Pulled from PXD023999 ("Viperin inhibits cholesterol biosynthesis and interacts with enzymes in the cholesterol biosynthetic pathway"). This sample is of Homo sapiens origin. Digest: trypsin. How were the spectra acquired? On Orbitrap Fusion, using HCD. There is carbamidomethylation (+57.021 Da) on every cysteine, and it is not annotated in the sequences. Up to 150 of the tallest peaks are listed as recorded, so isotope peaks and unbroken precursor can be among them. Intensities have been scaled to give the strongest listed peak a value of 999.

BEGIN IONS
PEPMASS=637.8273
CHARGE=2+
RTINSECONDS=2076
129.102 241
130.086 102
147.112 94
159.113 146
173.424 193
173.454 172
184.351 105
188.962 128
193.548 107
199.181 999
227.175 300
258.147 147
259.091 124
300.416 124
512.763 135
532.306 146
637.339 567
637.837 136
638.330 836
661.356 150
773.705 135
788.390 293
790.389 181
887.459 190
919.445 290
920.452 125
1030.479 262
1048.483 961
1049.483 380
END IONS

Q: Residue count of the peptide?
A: A total of 10 residues.

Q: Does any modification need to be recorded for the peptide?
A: None.

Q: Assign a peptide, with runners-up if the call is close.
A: LIEEEEEKQK, 0.99

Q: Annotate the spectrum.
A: 199.181 a2; 1048.483 y8; 1049.483 y8 isotope; 227.175 b2; 919.445 y7; 1030.479 y8-18; 129.102 y1-18; 790.389 y6; 661.356 y5; 258.147 y2-17; 532.306 y4; 920.452 y7 isotope; 259.091 internal EE; 130.086 y1-17; 147.112 y1